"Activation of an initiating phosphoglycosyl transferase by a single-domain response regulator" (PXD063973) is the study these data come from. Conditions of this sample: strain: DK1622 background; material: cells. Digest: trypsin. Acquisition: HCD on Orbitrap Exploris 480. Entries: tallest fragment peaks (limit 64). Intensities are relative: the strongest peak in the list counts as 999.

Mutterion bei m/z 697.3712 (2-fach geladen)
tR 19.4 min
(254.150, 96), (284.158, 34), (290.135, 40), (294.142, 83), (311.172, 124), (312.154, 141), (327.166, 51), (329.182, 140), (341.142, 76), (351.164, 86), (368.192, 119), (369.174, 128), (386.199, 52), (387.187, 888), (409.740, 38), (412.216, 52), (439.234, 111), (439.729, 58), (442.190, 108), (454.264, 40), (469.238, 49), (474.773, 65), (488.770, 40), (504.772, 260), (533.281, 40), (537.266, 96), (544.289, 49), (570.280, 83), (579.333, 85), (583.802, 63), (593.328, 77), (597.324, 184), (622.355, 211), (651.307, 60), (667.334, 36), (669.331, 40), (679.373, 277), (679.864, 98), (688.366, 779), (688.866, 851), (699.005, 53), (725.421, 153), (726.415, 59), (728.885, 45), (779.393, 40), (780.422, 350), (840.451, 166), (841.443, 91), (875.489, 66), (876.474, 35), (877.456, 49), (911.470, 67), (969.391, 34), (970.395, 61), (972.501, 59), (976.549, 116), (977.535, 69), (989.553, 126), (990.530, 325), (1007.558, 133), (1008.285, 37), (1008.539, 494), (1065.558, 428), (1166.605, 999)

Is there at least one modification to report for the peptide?
No, none.

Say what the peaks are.
290.14 = y3 +VGD | 387.19 = y4 +P | 597.32 = y6 +PL | 725.42 = y7 +K | 840.45 = y8 +D | 911.47 = y9 +A | 1008.54 = y10 +P | 504.77 = y10++ | 1065.56 = y11 +G | 533.28 = y11++ | 1166.61 = y12 +T | 583.80 = y12++ | 329.18 = b3 +QVT | 386.20 = b4 +G | 669.33 = b7 +PAD | 1007.56 = b10 +KPL | 412.22 = y8-NH3++ | 311.17 = b3-H2O | 312.15 = b3-NH3 | 368.19 = b4-H2O | 369.17 = b4-NH3 | 537.27 = b6-NH3 | 651.31 = b7-H2O | 779.39 = b8-H2O | 989.55 = b10-H2O | 990.53 = b10-NH3 | 544.29 = b11-NH3++ | 593.33 = b12-H2O++ | 688.37 = precursor-H2O++ | 688.87 = precursor-NH3++ | 254.15 = internal PVG | 327.17 = internal TGPA | 454.26 = internal DKPL | 622.36 = internal PADKPL

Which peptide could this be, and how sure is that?
QVTGPADKPLPVGD
Confidence: 0.99

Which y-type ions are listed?
y3, y4, y6, y7, y8, y9, y10, y11 and y12.